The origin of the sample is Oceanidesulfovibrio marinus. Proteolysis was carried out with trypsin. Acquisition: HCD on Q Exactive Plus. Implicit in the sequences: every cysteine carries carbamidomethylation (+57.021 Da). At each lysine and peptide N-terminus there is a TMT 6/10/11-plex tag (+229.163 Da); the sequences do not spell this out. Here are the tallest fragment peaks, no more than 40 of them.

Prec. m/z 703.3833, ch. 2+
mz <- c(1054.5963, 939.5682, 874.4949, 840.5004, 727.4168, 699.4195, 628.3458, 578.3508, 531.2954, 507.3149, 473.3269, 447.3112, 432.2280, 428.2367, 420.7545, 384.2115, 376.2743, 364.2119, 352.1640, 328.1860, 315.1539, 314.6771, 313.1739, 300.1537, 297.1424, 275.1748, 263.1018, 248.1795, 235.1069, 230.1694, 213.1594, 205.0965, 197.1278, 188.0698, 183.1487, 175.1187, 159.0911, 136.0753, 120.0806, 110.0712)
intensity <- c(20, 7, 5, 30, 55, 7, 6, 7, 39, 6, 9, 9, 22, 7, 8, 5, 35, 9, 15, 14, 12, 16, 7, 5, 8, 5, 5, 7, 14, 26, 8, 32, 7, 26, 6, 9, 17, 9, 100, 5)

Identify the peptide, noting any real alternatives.
SDVPVLVDFW [99%]

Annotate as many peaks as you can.
- 120.0806: imm(F)
- 159.0911: imm(W)
- 197.1278: internal VP
- 205.0965: y1
- 213.1594: internal VL
- 230.1694: whole tag
- 235.1069: internal DF-CO
- 263.1018: internal DF
- 328.1860: internal LVD
- 352.1640: y2
- 432.2280: b2
- 531.2954: b3
- 628.3458: b4
- 699.4195: a5
- 727.4168: b5
- 840.5004: b6
- 939.5682: b7
- 1054.5963: b8

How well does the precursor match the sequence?
Error in ppm: +2.0 (calculated m/z 703.3819).

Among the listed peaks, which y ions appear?
y1 and y2.